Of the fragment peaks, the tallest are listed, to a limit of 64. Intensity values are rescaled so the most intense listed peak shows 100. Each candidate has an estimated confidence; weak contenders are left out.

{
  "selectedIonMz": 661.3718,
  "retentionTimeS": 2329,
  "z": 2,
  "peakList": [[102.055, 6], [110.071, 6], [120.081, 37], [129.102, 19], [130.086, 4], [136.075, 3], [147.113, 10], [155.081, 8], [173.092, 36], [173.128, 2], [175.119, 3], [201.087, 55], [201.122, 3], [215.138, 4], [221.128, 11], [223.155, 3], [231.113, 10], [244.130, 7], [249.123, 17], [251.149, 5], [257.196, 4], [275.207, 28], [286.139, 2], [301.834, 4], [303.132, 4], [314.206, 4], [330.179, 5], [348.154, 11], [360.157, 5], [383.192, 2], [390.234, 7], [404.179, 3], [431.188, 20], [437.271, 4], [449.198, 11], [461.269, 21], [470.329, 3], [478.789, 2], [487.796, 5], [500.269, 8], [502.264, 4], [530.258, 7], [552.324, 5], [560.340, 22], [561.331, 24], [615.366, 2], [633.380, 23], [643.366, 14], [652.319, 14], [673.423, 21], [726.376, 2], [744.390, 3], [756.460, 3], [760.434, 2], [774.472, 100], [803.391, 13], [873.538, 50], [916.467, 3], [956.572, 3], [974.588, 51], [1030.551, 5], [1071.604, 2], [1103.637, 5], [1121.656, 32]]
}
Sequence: AEFTVTLVADKK
Probability: 99%
Modifications: none
Theoretical neutral mass: 1320.7289 Da
Precursor mass error: +0.1 ppm
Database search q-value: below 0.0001
Source protein: Aminopeptidase (SMACR_00380, A0A8S8ZP02)
Location: 261-272
Protein's organism: Sordaria macrospora
Neutral mass: 1320.729 Da
Residues the ladder does not order: A1-E2
Peak labels:
102.055 → imm(E)
120.081 → imm(F)
129.102 → y1-H2O
130.086 → y1-NH3
147.113 → y1
173.092 → a2
173.128 → int(TV-CO)
201.087 → b2
201.122 → int(TV)
215.138 → int(TL)
221.128 → int(FT-CO)
231.113 → int(FT-H2O)
244.130 → int(DK)
249.123 → int(FT)
257.196 → y2-H2O
275.207 → y2
286.139 → int(VAD)
314.206 → int(VTL)
348.154 → b3
390.234 → y3
431.188 → b4-H2O
437.271 → y8++
449.198 → b4
461.269 → y4
478.789 → y9-H2O++
487.796 → y9++
530.258 → b5-H2O
552.324 → y10-H2O++
560.340 → y5
561.331 → y10++
673.423 → y6
744.390 → b7-H2O
756.460 → y7-H2O
774.472 → y7
873.538 → y8
956.572 → y9-H2O
974.588 → y9
1103.637 → y10-H2O
1121.656 → y10

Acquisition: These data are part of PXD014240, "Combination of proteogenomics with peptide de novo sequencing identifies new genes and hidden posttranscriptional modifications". Species of origin: Sordaria macrospora. Recorded for this sample: strain: R19027 (wild type); genotype: wild type; genome: PRJNA391581; material: mycelium; time: 7 days; medium: BMM liquid medium; method: trypsin digestion, pH 8. The sample was digested using trypsin.